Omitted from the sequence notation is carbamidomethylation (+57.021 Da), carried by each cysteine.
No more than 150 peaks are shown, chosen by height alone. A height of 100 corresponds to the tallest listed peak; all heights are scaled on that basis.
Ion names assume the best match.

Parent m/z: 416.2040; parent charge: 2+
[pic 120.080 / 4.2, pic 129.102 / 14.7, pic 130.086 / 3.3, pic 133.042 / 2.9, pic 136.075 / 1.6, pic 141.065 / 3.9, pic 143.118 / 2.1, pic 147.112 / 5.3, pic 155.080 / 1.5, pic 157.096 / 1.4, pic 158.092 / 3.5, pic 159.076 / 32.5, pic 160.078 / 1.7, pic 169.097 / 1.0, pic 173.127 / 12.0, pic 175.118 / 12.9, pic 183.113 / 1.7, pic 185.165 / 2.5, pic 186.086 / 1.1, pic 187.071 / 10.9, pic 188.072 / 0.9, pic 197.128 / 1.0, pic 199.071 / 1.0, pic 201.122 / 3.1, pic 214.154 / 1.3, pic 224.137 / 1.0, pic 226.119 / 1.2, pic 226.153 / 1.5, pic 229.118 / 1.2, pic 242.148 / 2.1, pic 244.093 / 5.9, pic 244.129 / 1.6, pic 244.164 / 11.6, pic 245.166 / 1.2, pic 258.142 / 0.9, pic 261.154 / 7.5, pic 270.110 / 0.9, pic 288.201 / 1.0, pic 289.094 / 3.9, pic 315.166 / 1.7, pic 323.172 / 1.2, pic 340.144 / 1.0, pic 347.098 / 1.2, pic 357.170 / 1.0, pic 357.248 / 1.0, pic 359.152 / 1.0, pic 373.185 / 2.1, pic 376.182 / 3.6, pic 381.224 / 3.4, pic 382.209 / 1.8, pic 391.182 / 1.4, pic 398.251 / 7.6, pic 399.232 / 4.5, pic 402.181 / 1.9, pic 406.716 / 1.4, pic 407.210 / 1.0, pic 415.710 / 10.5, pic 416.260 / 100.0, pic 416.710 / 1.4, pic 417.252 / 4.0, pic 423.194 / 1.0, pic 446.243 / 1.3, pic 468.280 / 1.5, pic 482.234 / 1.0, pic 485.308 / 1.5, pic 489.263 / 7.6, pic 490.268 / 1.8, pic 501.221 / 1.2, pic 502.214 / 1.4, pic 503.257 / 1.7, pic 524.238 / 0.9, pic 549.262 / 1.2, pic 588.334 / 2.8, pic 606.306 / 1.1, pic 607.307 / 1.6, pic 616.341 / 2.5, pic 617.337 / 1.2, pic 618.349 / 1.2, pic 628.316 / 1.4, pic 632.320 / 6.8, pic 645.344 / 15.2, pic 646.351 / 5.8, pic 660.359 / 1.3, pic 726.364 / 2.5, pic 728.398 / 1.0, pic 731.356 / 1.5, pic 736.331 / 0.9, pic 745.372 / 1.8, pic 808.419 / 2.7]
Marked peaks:
a2 159.076
y5 645.344
y1-H2O 129.102
y2 244.164
b2 187.071
y5 M+1 646.351
y1 147.112
y1-NH3 130.086
Imm-C(cam) 133.042
int. CQL 402.181
a2 M+1 160.078
y4-NH3 468.280
y4 485.308
y2-H2O 226.153
y5-NH3 628.316
y2 M+1 245.166
y5²⁺ 323.172
b3 347.098
y3 357.248
b2 M+1 188.072
Peptide: DACQLPK - 0.95
Modifications: only the fixed ones | Molecular formula: C34H58N10O12S | Calculated monoisotopic mass: 830.3956 Da | Precursor mass error: -2.6 ppm | Explained intensity: 30% | Bonds covered: 5 of 6 | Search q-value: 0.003 | Protein's organism: Caenorhabditis elegans | Precursor neutral mass: 830.393 Da | Order taken from the database: D1-A2

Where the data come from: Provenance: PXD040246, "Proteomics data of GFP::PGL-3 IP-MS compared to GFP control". The sample originates from Caenorhabditis elegans. Sample details: material: embryos; treatment: heat stress (26 °C); extract: GFP-Trap immunoprecipitation. The peptides come from proteins digested with trypsin. The measurements used Orbitrap Exploris 480 as the mass spectrometer and HCD for fragmentation.